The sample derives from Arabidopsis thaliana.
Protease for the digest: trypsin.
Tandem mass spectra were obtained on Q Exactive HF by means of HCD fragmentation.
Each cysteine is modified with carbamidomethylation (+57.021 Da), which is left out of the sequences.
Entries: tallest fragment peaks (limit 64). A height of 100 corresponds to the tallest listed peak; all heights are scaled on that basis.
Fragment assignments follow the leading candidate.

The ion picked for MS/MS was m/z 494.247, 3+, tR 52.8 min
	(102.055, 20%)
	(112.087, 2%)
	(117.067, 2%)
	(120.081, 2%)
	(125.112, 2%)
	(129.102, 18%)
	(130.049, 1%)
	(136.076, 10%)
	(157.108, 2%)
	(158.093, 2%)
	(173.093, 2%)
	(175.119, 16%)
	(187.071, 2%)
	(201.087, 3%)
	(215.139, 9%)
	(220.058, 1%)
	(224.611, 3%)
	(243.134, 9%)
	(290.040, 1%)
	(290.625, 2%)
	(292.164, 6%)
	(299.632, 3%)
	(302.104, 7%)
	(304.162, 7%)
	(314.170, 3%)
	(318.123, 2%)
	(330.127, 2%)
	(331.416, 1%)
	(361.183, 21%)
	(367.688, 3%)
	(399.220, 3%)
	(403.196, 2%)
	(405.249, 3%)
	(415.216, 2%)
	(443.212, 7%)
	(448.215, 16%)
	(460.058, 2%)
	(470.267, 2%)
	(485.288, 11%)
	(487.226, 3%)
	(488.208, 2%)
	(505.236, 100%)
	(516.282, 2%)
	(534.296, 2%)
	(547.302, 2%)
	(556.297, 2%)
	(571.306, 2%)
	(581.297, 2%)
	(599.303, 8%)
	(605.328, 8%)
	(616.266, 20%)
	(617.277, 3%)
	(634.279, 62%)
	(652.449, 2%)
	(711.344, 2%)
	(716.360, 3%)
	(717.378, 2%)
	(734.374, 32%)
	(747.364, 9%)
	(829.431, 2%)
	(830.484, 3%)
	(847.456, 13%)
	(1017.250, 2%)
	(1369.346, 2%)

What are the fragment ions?
175.119: y1
304.162: y2
361.183: y3
448.215: y4
224.611: y4²⁺
505.236: y5
634.279: y6
747.364: y7
292.164: b2
405.249: b3
534.296: b4
605.328: b5
734.374: b6
367.688: b6²⁺
847.456: b7
157.108: y1-H2O
158.093: y1-NH3
487.226: y5-H2O
488.208: y5-NH3
616.266: y6-H2O
516.282: b4-H2O
716.360: b6-H2O
173.093: EA-CO internal
187.071: EG internal
201.087: EA internal
215.139: LE-CO internal
243.134: LE internal
314.170: LEA internal
443.212: LEAE internal
102.055: E immonium
112.087: R-NH3 immonium
136.076: Y immonium

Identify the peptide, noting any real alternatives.
YKLEAEIEGSGER
Certainty: high, 95%
Other candidates: none found

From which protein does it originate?
BAG family molecular chaperone regulator 7 (BAG7, Q9LVA0), residues 143 to 155; the same sequence is also encoded elsewhere (other genes: 3).

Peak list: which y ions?
y1, y2, y3, y4, y5, y6 and y7.

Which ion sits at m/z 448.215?
The ion at m/z 448.215 is y4, corresponding to the last 4 residues (SGER), charge 1+.